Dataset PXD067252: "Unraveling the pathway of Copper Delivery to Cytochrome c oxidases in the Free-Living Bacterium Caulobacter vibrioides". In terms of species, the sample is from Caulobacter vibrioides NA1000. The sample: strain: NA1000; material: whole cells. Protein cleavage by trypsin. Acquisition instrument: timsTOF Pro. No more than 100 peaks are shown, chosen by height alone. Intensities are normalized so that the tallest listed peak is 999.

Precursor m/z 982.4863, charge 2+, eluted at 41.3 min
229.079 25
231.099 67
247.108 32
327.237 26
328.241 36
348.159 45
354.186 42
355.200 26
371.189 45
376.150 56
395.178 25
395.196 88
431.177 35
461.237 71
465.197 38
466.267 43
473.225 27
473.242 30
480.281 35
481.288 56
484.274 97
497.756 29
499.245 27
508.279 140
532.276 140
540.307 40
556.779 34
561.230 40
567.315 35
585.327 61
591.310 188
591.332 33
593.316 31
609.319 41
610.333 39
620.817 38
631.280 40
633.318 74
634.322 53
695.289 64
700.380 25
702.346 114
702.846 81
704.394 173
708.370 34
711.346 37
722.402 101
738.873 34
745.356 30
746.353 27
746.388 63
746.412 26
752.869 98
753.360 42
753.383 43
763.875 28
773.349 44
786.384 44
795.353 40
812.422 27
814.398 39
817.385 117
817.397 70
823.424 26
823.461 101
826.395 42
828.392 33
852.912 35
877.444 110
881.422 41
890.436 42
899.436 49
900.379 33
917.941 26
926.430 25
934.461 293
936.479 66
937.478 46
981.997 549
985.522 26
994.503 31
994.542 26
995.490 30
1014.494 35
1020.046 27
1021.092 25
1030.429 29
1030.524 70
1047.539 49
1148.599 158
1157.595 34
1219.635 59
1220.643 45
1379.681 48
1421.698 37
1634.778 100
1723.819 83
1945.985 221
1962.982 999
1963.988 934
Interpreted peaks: [(461.237, "y4+"), (532.276, "y5+"), (633.318, "y6+"), (746.412, "y7+"), (877.444, "y8+"), (934.461, "y9+"), (1047.539, "y10+"), (1148.599, "y11+"), (1219.635, "y12+"), (610.333, "y12++"), (1379.681, "y13+"), (890.436, "y17++"), (484.274, "b5+"), (585.327, "b6+"), (745.356, "b7+"), (1030.524, "b10+"), (852.912, "y16-H2O++"), (881.422, "y17-H2O++"), (466.267, "b5-H2O+"), (567.315, "b6-H2O+"), (899.436, "b9-H2O+"), (1963.988, "precursor+"), (634.322, "y6+ 13C"), (746.353, "b7+ 13C"), (1220.643, "y12+ 13C")]
Sequence: ALGLETC[Carbamidomethyl]ATLGMLTADQAK 0.90
Elemental formula: C82H142N22O29S2
Theoretical neutral mass: 1962.9754 Da
Precursor error: -8.9 ppm
Matched intensity: 33%
Taxon: Caulobacter vibrioides
Neutral mass: 1962.958 Da
Order taken from the database: A1-L2, G3-E5, D16-K19